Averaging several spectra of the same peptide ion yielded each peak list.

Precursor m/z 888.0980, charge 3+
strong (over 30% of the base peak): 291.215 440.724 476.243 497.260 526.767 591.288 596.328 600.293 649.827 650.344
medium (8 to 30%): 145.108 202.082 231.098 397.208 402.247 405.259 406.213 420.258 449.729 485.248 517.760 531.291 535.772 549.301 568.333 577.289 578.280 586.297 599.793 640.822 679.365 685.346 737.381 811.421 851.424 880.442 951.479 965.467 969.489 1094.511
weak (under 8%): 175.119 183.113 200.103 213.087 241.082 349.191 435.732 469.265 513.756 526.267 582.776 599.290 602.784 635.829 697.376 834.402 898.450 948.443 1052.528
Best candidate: (+144.10)-QSHVTNSATEVAAQENNSTEEK(+144.10) [98%]
Modified residues: an iTRAQ 4-plex tag on the N-terminus and an iTRAQ 4-plex tag on K22
Order not shown by the fragments: Q1-H3, A13-Q14
Peak annotations:
m/z 145.108: tag ion
m/z 200.103: AQ internal
m/z 202.082: NS internal
m/z 213.087: TE-H2O internal
m/z 231.098: TE internal
m/z 291.215: y1
m/z 349.191: b5 2+
m/z 397.208: b6-H2O 2+
m/z 402.247: y2-H2O
m/z 406.213: b6 2+
m/z 420.258: y2
m/z 440.724: b7-H2O 2+
m/z 449.729: b7 2+
m/z 469.265: a3
m/z 476.243: b8-H2O 2+
m/z 485.248: b8 2+
m/z 497.260: b3
m/z 526.767: b9-H2O 2+
m/z 531.291: y3-H2O
m/z 535.772: b9 2+
m/z 549.301: y3
m/z 568.333: a4
m/z 591.288: b10-H2O 2+
m/z 596.328: b4
m/z 600.293: b10 2+
m/z 602.784: y9-H2O 2+
m/z 640.822: b11-H2O 2+
m/z 649.827: b11 2+
m/z 650.344: y4
m/z 679.365: b5-H2O
m/z 685.346: b12 2+
m/z 697.376: b5
m/z 737.381: y5
m/z 811.421: b6
m/z 834.402: y6-NH3
m/z 851.424: y6
m/z 880.442: b7-H2O
m/z 898.450: b7
m/z 948.443: y7-NH3
m/z 951.479: b8-H2O
m/z 965.467: y7
m/z 969.489: b8
m/z 1052.528: b9-H2O
m/z 1094.511: y8

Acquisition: Material from Plasmodium falciparum was analysed. Ions fragmented via HCD.